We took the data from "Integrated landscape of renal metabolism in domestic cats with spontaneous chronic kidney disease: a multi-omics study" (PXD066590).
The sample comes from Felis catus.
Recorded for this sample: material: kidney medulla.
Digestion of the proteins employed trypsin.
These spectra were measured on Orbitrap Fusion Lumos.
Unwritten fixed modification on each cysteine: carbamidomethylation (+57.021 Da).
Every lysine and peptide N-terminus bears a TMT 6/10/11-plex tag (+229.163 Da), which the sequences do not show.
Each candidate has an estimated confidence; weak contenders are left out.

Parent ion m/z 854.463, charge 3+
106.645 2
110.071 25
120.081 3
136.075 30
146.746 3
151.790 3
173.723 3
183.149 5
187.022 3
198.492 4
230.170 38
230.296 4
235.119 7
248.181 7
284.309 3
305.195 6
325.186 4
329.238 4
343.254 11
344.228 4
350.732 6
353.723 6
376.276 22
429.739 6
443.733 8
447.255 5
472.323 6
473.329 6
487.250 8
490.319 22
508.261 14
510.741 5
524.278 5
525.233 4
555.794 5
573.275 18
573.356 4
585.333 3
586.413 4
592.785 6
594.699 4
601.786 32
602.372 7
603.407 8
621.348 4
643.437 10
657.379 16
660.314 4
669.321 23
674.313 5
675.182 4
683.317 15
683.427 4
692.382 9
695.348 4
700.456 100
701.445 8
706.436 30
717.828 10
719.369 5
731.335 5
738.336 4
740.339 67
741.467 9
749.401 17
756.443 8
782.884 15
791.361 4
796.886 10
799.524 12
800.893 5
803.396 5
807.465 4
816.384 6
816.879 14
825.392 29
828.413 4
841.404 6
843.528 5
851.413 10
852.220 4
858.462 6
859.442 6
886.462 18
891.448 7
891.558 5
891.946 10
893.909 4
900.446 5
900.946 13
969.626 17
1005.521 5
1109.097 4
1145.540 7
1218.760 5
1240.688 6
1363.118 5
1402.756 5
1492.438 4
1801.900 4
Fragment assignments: 110.071 is imm H | 136.075 is imm Y | 230.170 is tag ion | 325.186 is int(PIN) | 350.732 is y_4^2+ | 376.276 is y_1 | 443.733 is b_6^2+ | 487.250 is b_7^2+ | 490.319 is y_2 | 508.261 is b_2 | 573.275 is b_9^2+ | 592.785 is b_10-H2O^2+ | 601.786 is b_10^2+ | 603.407 is y_3 | 621.348 is b_3 | 674.313 is b_11-H2O^2+ | 683.317 is b_11^2+ | 683.427 is y_4-NH3 | 692.382 is b_4 | 700.456 is y_4 | 731.335 is b_12-H2O^2+ | 740.339 is b_12^2+ | 749.401 is b_5 | 796.886 is b_13^2+ | 799.524 is y_5 | 816.384 is b_14-H2O^2+ | 816.879 is b_14-NH3^2+ | 825.392 is b_14^2+ | 858.462 is a_6 | 886.462 is b_6 | 969.626 is y_7 | 1145.540 is b_9
ID: YDIAGHSGDGYNIGLVPINK, confident, 99%
PTMs: only the fixed ones; Bond coverage: 17 of 19; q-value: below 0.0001; Protein: VWFA domain-containing protein (VWA8, A0ABI7Y807); Protein's organism: Felis catus; Residues the ladder does not order: Y1-D2, G8-D9